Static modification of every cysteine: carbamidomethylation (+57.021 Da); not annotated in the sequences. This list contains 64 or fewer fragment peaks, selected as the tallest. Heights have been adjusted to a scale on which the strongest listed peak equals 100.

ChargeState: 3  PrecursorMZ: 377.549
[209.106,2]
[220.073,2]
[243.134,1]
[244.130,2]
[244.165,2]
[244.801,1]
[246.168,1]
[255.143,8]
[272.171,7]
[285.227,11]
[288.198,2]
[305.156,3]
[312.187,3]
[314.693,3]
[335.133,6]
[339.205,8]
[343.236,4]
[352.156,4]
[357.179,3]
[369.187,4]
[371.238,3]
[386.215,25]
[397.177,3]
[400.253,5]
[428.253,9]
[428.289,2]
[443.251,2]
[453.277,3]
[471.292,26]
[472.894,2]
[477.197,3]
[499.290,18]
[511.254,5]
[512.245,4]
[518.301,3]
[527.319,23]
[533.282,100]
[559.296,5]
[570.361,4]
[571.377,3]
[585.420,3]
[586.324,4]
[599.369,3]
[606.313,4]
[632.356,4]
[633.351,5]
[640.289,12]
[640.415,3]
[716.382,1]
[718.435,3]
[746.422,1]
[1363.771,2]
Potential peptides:
  KIDAAVFNPR (0.99)
Modifications: none | Share of listed intensity explained: 57% | Bonds covered: 5 of 9 | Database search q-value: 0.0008 | Residues the ladder does not order: K1-A4, P9-R10
Matched peaks:
- y2-NH3, 255.143
- y2, 272.171
- b3-H2O, 339.205
- int. DAAV, 357.179
- y3-NH3, 369.187
- y3, 386.215
- b4, 428.253
- a5, 471.292
- b5, 499.290
- y4, 533.282
- y5, 632.356

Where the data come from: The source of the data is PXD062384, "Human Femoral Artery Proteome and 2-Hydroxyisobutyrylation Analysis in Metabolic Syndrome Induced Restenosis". The analysed material came from Homo sapiens. Enzymatic digestion was performed using trypsin. Note that the instrument was timsTOF Pro. Charge deconvolution was applied to those fragments whose charge was readable.